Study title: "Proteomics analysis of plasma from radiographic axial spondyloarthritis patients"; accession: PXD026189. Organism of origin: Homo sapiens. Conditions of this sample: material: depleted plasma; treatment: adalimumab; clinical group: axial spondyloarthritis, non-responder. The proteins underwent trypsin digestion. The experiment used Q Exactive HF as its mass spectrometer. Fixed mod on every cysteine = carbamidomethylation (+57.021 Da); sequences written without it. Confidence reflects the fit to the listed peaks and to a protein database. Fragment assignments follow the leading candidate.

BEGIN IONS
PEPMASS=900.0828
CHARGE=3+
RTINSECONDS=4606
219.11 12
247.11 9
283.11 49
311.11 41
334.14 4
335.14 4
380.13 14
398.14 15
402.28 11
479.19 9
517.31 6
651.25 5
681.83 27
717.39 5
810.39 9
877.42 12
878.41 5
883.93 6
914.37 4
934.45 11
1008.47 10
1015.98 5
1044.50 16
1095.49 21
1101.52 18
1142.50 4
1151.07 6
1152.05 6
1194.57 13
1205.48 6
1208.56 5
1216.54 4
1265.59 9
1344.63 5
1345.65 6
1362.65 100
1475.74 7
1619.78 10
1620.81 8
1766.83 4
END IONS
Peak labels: 402.28 y3 | 517.31 y4 | 717.39 y6 | 877.42 y7 | 1008.47 y8 | 1095.49 y9 | 1208.56 y10 | 1265.59 y11 | 1362.65 y12 | 681.83 y12++ | 1475.74 y13 | 1619.78 y15 | 810.39 y15++ | 1766.83 y16 | 883.93 y16++ | 934.45 y17++ | 1015.98 y18++ | 1044.50 y19++ | 1101.52 y20++ | 1194.57 y22++ | 311.11 b2 | 398.14 b3 | 1344.63 y12-H2O | 247.11 b2-CH4SO | 334.14 b3-CH4SO | 380.13 b3-H2O | 479.19 b4-H2O | 651.25 b6-NH3 | 914.37 b8-H2O | 1205.48 b11-H2O | 283.11 a2 | 335.14 internal NGY
Best hit: M(ox)YSVNGYTFGSLPGLSMCAEDRVK, secure
Modifications: oxidation on M1 | Calculated monoisotopic mass: 2697.2237 Da | Precursor mass error: +1.1 ppm | Explained intensity: 90% | Cleavages seen: 18 of 23 | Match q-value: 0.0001 | Observed mass: 2697.227 Da | Order not fixed by the main ion series: M1-Y2, G10-S11, A19-E20, R22-K24